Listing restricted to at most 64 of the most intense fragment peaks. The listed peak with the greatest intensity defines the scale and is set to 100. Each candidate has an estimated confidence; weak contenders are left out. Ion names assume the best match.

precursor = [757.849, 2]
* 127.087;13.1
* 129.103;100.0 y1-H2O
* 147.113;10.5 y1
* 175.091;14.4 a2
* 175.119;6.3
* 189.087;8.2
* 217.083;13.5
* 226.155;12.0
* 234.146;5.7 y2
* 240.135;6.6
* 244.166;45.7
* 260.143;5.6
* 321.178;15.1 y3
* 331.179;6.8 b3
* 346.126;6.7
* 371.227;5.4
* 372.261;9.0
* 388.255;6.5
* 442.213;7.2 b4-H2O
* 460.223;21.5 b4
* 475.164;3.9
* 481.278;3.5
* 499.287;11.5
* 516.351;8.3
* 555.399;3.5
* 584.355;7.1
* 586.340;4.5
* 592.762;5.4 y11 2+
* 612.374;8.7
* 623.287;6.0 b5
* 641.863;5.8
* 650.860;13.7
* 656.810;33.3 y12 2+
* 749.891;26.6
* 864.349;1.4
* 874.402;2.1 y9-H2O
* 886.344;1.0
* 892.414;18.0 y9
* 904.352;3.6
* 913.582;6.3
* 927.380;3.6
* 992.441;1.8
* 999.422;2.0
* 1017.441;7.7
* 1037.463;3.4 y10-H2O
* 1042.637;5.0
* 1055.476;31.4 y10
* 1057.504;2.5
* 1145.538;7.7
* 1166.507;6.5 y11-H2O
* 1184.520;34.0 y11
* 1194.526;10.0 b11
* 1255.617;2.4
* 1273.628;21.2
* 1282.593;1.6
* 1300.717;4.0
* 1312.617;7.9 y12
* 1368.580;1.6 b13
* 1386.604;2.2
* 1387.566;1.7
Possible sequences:
1) AMKEYEGGRGDSSK	99%
Molecular formula: C61H99N19O24S | Calculated mass: 1513.6831 Da | Matched intensity: 52% | Protein match: FACT complex subunit SSRP1 (Ssrp1, Q08943) | Species: Mus musculus | Residues the ladder does not order: A1-M2, E6-D11

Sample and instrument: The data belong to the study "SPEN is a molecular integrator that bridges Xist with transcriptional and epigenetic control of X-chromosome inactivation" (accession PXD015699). This sample is of Mus musculus origin. The sample: material: nuclear extract; extract: GFP-trap immunoprecipitate. The proteins were cleaved with trypsin. MS/MS on Q Exactive HF-X, fragmentation by HCD.